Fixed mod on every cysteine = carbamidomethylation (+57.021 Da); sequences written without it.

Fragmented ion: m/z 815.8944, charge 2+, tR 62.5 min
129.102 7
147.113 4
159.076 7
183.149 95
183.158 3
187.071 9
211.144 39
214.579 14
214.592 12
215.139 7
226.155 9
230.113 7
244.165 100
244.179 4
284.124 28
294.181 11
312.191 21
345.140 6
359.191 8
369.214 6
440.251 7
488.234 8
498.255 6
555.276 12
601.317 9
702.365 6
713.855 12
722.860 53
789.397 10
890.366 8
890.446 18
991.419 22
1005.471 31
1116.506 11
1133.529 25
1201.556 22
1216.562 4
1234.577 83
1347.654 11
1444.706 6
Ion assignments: none made
Candidate: no peptide assigned

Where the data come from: Sample from Nautilia sp. PV-1. The sample: strain: PV-1; material: cells; genome: NZ_CP026530. Protease for the digest: trypsin. Acquisition was done on Q Exactive HF.